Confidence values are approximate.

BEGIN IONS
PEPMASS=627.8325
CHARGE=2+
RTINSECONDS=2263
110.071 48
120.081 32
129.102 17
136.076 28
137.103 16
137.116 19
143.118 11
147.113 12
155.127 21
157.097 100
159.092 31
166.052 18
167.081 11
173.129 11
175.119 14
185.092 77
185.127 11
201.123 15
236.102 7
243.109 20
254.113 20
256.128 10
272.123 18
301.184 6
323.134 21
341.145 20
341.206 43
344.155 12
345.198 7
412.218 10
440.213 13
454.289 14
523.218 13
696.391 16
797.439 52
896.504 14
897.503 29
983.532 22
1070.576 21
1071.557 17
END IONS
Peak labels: [(155.13, "y1"), (341.21, "y2"), (454.29, "y3"), (696.39, "y6"), (797.44, "y7"), (896.50, "y8"), (983.53, "y9"), (1070.58, "y10"), (185.09, "b2"), (272.12, "b3"), (137.12, "y1-H2O"), (167.08, "b2-H2O"), (254.11, "b3-H2O"), (341.15, "b4-H2O"), (440.21, "b5-H2O"), (157.10, "a2"), (173.13, "int VT-CO"), (185.13, "int AL"), (201.12, "int VT"), (243.11, "int GNA"), (344.16, "int TGNA"), (159.09, "immonium W")]
Peptide call: SPSSVTGNALWK(+8.01), probability 0.99
Elemental formula: C49[13C]6H87N13[15N]2O18 | Explained intensity: 65% | Organism: Homo sapiens | Precursor neutral mass: 1253.650 Da | Order not fixed by the main ion series: S1-P2, G7-A9

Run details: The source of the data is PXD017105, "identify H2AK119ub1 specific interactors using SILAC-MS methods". The sample under study is from Homo sapiens. The sample: strain: HEK293T; material: nuclear extract pull-down; extract: mononucleosome pull-down, in-gel digest; bait: H2AK119ub1 mononucleosome and unmodified H2A mononucleosome mixed. Peptides were generated by digestion with trypsin. Mass spectrometer: Q Exactive. Fragmentation method: HCD.